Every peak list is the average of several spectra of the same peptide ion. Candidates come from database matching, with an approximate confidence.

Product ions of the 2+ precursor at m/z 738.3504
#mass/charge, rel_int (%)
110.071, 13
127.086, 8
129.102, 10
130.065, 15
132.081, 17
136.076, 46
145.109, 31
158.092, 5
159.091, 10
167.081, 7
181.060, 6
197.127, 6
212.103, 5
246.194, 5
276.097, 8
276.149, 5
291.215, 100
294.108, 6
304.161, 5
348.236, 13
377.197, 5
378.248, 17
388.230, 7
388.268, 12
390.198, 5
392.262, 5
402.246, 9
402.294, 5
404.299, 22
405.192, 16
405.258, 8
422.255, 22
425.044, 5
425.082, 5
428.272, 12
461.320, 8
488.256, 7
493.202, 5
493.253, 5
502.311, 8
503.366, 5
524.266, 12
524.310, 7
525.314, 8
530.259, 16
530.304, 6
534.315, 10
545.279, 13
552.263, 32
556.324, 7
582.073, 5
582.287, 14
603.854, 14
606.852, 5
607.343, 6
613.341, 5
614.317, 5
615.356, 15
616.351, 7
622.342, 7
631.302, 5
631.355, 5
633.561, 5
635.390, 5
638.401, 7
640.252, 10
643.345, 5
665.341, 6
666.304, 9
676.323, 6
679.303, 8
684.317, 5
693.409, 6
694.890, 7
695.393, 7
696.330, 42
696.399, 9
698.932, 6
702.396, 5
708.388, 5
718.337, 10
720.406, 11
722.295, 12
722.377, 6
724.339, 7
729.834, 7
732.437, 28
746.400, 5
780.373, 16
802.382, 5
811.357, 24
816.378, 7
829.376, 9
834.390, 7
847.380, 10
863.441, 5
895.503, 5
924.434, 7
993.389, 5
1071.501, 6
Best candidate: (+144.10)-MEFIDNC(+57.02)MK(+144.10)
Probability correct: 99%
Modifications: an iTRAQ 4-plex tag on the N-terminus, carbamidomethylation on C7 and an iTRAQ 4-plex tag on K9 | Elemental formula: C57[13C]6H102N14[15N]2O18S3
Annotated peaks: {"291.215": "y1", "422.255": "y2", "582.287": "y3", "696.330": "y4", "811.357": "y5", "924.434": "y6", "1071.501": "y7", "276.149": "b1", "405.192": "b2", "552.263": "b3", "665.341": "b4", "780.373": "b5", "679.303": "y4-NH3", "377.197": "a2", "524.266": "a3", "729.834": "parent-NH3(2+)", "390.198": "EFI internal", "145.109": "tag ion"}

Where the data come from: Derived from Plasmodium falciparum. The spectra were recorded with HCD fragmentation.